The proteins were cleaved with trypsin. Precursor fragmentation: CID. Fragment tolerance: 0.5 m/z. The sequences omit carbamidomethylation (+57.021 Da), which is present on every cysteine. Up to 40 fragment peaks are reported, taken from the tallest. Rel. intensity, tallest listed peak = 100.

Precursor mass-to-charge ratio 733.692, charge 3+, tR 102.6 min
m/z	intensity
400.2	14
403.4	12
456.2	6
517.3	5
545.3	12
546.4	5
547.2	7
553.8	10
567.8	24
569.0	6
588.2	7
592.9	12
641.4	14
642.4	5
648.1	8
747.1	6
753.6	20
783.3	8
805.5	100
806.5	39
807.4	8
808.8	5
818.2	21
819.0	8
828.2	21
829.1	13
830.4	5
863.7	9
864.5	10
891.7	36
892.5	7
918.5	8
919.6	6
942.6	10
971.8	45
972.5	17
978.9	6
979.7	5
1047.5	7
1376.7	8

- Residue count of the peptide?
  It has 18 residues.

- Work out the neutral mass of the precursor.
  Using (m/z − 1.00728) × 3, the mass is 2198.054 Da.

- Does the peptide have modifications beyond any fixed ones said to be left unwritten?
  No, there is none to report.

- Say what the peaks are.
  - 545.3: y5
- 805.5: y7
- 403.4: y7 2+
- 918.5: y8
- 1047.5: y9
- 592.9: y10 2+
- 753.6: y13 2+
- 818.2: y14 2+
- 891.7: y15 2+
- 971.8: y16 2+
- 648.1: y16 3+
- 641.4: b10 2+
- 828.2: b13 2+
- 400.2: b3-H2O
- 547.2: b4-H2O
- 747.1: b6-H2O
- 567.8: b9-H2O 2+
- 1376.7: b11-H2O
- 546.4: y5 13C
- 806.5: y7 13C
- 919.6: y8 13C

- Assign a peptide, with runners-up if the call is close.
  EQCFEALHHEIPYSIAVR, probability 99%

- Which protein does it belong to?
  GTPase Era (era, Q6MLR4, Bdellovibrio bacteriovorus), residues 200 to 217.